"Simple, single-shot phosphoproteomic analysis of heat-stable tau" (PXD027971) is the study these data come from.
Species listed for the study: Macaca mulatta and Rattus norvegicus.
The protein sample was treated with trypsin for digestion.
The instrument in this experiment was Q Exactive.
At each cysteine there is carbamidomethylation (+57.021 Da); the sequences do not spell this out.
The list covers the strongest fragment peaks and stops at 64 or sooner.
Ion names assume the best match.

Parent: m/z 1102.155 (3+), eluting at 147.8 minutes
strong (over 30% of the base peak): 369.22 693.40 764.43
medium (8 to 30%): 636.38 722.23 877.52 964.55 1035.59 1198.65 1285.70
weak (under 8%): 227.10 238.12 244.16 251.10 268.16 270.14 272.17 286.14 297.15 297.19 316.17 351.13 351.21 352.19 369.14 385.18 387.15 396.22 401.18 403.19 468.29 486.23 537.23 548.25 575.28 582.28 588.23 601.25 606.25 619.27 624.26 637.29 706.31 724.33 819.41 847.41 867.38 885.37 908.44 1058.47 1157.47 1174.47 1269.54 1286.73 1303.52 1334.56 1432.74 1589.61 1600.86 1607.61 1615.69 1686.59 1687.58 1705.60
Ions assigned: 272.17 = y2; 369.22 = y3; 468.29 = y4; 636.38 = y6; 693.40 = y7; 764.43 = y8; 877.52 = y9; 964.55 = y10; 1035.59 = y11; 1198.65 = y12; 1432.74 = y14; 351.21 = y3-H2O; 352.19 = y3-NH3; 387.15 = b4-H3PO4; 722.23 = b7-H3PO4; 1174.47 = b11-H3PO4; 1686.59 = b15-NH3; 251.10 = int SY; 268.16 = int PAV; 270.14 = int TPA; 297.15 = int AGPA; 316.17 = int PAF; 403.19 = int PAFS; 637.29 = int PAFSYA; 1687.58 = b15-NH3 isotope
Hits:
1. ETSS(ph)PAS(ph)PQNLQSDTPAFSYASLAGPAVPPR selected as M+1 (20%)
2. ETSS(ph)PASPQNLQSDT(ph)PAFSYASLAGPAVPPR selected as M+1 (20%)
3. ETSS(ph)PASPQNLQS(ph)DTPAFSYASLAGPAVPPR selected as M+1 (5%)
4. ETS(ph)SPAS(ph)PQNLQ(deam)SDTPAFSYASLAGPAVPPR (5%)
Neutral mass: 3303.443 Da (M+1 peak)